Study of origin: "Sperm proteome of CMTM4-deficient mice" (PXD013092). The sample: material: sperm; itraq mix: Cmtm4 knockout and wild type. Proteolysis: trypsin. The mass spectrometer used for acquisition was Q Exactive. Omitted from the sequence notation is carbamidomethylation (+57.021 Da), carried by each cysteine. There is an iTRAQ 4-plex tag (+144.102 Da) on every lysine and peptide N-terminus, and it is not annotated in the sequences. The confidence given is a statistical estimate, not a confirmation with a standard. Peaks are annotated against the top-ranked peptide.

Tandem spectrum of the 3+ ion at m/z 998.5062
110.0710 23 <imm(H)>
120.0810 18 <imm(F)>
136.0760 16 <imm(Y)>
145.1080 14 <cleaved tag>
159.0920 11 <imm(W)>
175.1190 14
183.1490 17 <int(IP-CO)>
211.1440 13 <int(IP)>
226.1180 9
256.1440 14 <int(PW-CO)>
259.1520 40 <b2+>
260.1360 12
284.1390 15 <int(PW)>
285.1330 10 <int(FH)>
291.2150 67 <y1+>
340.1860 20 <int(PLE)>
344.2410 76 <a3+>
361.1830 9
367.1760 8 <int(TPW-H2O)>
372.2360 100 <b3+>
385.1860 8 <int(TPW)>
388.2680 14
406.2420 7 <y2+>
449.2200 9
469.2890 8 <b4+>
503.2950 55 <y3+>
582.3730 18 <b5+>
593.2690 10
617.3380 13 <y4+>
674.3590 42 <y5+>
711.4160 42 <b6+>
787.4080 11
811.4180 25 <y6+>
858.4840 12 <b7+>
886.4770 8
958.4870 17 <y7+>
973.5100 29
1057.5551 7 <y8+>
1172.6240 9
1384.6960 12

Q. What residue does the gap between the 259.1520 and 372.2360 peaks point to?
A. The gap equals 113.0840 and corresponds to leucine or isoleucine (L/I), which has a residue mass of 113.0841.

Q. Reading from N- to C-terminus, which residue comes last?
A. Lysine, symbol K.

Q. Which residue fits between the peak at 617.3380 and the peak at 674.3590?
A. Gap of 57.0210 observed, consistent with residue mass 57.0215 for glycine (G).

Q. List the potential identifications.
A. GGIPLEFGSQTPWTTGYVFHGNPDK
Estimated probability: 99%

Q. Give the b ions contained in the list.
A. b2, b3, b4, b5, b6 and b7.